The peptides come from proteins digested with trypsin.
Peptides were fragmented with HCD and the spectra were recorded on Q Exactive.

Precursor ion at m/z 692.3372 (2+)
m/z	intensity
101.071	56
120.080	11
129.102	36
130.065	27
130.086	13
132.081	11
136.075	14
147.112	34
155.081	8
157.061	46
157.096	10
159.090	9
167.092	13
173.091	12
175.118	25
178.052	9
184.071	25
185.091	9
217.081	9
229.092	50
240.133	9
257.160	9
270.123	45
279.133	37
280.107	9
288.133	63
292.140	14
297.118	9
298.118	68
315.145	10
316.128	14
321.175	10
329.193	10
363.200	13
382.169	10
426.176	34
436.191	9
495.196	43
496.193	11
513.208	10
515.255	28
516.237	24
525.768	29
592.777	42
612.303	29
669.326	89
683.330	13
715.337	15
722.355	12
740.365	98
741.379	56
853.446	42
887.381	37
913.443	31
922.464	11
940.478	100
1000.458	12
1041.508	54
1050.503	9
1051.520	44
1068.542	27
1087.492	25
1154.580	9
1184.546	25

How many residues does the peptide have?
Residues: 12.

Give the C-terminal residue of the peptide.
K (lysine).

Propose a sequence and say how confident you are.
{"EWQSLAGPH[+57.0215]SSK": 0.90}

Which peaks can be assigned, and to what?
y(1) at 147.11; y(3) at 321.18; y(4) at 515.26; y(5) at 612.30; y(6) at 669.33; y(7) at 740.37; y(8) at 853.45; y(9) at 940.48; y(10) at 1068.54; b(2) at 316.13; b(6) at 715.34; y(1)-H2O at 129.10; y(1)-NH3 at 130.09; y(7)-H2O at 722.36; y(9)-H2O at 922.46; y(10)-NH3 at 1051.52; y(10)-H2O^2+ at 525.77; b(2)-H2O at 298.12; b(3)-H2O at 426.18; b(4)-H2O at 513.21; a(2) at 288.13; prec-H2O^2+ at 683.33; internal GP at 155.08; internal PH[+57.0215] at 292.14; internal WQ at 315.15; internal GPH[+57.0215]S at 436.19; Imm-Q at 101.07; Imm-W at 159.09